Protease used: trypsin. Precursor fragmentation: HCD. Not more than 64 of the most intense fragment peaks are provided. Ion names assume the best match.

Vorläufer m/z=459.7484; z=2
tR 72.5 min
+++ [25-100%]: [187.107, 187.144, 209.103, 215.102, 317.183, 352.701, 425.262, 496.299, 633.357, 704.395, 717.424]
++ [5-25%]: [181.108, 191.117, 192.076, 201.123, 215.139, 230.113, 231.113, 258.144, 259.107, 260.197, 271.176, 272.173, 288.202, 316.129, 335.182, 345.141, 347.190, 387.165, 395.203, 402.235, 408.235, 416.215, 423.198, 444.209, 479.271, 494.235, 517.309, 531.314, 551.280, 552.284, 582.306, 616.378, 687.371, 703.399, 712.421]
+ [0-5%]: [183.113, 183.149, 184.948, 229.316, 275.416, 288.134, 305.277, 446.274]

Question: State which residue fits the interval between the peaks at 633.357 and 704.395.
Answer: It works out to 71.038, which fits alanine (A) (residue mass 71.037).

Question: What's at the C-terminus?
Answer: Arginine, symbol R.

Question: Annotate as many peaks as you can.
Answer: 288.20 [y2], 425.26 [y3], 496.30 [y4], 633.36 [y5], 317.18 [y5^2], 704.40 [y6], 352.70 [y6^2], 402.24 [y7^2], 215.10 [b2], 423.20 [b4], 494.24 [b5], 271.18 [y2-17], 408.24 [y3-17], 479.27 [y4-17], 687.37 [y6-17], 187.11 [a2], 258.14 [a3], 395.20 [a4], 181.11 [internal-AH-28], 209.10 [internal-AH]

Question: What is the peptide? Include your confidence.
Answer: DVAHAHLR, 0.99

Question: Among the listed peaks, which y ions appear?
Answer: y2, y3, y4, y5, y6 and y7.